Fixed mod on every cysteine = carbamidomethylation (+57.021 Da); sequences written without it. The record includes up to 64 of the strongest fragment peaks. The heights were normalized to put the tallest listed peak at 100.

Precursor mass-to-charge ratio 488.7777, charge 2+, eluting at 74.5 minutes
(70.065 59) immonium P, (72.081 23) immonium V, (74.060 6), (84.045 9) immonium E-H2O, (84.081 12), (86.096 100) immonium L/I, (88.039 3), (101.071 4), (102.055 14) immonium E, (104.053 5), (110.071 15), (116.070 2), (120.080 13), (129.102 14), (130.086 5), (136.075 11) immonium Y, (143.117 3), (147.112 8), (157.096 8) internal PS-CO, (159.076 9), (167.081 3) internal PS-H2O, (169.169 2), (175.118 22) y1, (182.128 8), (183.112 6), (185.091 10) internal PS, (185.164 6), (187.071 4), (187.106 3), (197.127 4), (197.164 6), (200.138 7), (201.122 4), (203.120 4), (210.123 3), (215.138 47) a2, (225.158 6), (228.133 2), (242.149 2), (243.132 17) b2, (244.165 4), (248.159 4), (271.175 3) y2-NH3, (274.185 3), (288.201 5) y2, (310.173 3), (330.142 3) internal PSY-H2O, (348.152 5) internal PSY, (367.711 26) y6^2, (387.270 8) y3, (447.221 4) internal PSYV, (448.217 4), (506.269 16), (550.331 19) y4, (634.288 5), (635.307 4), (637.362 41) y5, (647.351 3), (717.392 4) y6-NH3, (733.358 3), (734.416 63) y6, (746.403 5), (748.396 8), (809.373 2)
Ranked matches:
  LEPSYVIR	50%
  LEPSYVLR	50%

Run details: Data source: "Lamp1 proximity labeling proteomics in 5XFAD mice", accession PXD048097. The sample material stems from Mus musculus. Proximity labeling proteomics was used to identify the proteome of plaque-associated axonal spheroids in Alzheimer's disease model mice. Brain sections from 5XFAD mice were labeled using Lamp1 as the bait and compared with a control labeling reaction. The sample was digested using trypsin. MS/MS on Q Exactive, fragmentation by HCD.